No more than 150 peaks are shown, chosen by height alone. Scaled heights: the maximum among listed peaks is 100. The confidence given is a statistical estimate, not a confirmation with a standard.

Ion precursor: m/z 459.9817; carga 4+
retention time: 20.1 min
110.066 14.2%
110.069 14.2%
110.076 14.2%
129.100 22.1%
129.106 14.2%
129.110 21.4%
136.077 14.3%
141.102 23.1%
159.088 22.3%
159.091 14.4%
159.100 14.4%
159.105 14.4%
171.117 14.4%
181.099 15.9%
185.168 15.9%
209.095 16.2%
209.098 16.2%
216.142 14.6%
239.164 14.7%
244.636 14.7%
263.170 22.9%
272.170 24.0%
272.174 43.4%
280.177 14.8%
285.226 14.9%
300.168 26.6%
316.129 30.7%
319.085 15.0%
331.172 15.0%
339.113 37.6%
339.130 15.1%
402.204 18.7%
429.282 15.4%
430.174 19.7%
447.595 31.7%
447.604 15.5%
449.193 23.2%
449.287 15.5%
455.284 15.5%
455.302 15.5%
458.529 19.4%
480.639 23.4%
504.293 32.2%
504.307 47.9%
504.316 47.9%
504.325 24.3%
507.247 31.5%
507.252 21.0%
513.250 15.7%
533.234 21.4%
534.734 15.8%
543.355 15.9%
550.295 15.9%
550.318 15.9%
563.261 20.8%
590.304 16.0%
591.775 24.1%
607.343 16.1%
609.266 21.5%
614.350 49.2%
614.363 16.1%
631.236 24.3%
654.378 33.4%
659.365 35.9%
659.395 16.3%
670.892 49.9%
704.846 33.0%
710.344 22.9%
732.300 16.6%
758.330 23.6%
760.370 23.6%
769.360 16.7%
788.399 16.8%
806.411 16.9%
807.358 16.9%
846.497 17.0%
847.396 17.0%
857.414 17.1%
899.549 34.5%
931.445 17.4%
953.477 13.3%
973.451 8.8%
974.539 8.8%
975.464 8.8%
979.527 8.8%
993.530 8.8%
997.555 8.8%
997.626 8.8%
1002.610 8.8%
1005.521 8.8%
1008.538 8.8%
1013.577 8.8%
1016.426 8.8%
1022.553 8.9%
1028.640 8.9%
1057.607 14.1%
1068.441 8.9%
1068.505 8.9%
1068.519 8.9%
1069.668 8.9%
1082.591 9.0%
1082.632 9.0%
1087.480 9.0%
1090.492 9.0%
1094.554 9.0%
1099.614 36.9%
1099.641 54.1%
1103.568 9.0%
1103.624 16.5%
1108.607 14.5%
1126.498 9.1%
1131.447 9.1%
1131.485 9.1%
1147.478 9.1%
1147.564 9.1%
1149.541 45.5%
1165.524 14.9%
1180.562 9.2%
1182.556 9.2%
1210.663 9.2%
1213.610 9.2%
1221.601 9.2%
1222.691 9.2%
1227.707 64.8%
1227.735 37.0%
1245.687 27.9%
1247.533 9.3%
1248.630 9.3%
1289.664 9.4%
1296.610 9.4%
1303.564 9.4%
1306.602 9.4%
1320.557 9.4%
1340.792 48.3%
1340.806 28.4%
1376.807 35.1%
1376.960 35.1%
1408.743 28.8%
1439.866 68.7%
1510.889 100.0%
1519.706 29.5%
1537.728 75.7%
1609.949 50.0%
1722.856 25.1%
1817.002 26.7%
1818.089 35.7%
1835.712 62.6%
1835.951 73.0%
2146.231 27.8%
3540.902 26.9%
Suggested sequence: IWELLNHAQEHFGKD
Estimated confidence: good, 90%
Other possibilities: n/a
Molecular formula: C84H121N23O24
Calculated mass: 1835.8955 Da
Mass error: +1.2 ppm
Share of listed intensity explained: 15%
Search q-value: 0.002
Protein: Serotransferrin (TF, Q29443)
Species: Bos taurus
Measured neutral mass: 1835.898 Da
Stretches of unproven order: I1-W2, A8-Q9, E10-G13, K14-D15
Assigned peaks: 1537.73: y_13, 272.17: a_2, 704.85: y_12^2, 1519.71: y_13-H2O, 1408.74: y_12, 300.17: b_2, 591.78: y_10^2, 760.37: y_13-H2O^2, 449.19: y_4-NH3, 931.45: y_8, 788.40: b_13^2, 769.36: y_13^2, 732.30: y_6, 534.73: y_9^2, 513.25: y_13^3, 1165.52: y_10-NH3, 159.09: W immonium, 110.07: H immonium, 1182.56: y_10, 1068.51: y_9

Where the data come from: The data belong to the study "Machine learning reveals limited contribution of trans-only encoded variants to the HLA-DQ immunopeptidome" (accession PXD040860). Source species: Homo sapiens. Conditions of this sample: run type: fraction series; strain: IHW09013; material: HLA-homozygous B lymphoblastoid cells; medium: RPMI with 15% fetal bovine serum and sodium pyruvate; extract: HLA-DQ-bound peptides (SPVL3 antibody affinity eluate); fraction: RP-HPLC fraction 22. Undigested sample; no protease applied. Which instrument? TripleTOF 5600.